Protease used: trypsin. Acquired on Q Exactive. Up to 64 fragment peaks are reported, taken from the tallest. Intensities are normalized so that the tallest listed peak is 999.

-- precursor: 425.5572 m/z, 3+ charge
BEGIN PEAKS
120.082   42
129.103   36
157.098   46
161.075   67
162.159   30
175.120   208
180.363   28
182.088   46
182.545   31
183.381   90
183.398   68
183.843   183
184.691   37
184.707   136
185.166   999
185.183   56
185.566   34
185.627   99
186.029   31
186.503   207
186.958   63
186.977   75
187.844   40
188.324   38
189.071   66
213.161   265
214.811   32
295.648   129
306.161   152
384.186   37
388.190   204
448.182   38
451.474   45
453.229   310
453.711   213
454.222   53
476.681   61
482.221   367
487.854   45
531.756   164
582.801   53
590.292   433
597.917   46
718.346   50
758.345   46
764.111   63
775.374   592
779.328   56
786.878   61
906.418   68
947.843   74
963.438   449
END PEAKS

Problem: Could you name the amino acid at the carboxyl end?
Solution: Arginine (R)

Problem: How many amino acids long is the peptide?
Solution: A total of 11 residues.

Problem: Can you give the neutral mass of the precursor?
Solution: That works out to 1273.650 Da: (m/z − 1.00728) × 3.

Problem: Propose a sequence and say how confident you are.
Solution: VLVGMGQHFMR
Probability: 99%

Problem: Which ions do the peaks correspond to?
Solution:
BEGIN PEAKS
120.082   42 imm(F)
129.103   36 int. VG-CO
157.098   46 int. VG
161.075   67 int. GM-CO
162.159   30 unknown
175.120   208 y1
180.363   28 unknown
182.088   46 unknown
182.545   31 unknown
183.381   90 unknown
183.398   68 unknown
183.843   183 unknown
184.691   37 unknown
184.707   136 unknown
185.166   999 a2
185.183   56 unknown
185.566   34 unknown
185.627   99 unknown
186.029   31 unknown
186.503   207 unknown
186.958   63 unknown
186.977   75 unknown
187.844   40 unknown
188.324   38 unknown
189.071   66 int. GM
213.161   265 b2
214.811   32 unknown
295.648   129 y4(2+)
306.161   152 y2
384.186   37 unknown
388.190   204 y6(2+)
448.182   38 unknown
451.474   45 unknown
453.229   310 y3
453.711   213 y7(2+)
454.222   53 unknown
476.681   61 unknown
482.221   367 y8(2+)
487.854   45 unknown
531.756   164 y9(2+)
582.801   53 unknown
590.292   433 y4
597.917   46 unknown
718.346   50 y5
758.345   46 y6-NH3
764.111   63 unknown
775.374   592 y6
779.328   56 unknown
786.878   61 unknown
906.418   68 y7
947.843   74 unknown
963.438   449 y8
END PEAKS

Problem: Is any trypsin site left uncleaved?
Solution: No site was missed.

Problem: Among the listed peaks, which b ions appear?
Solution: b2.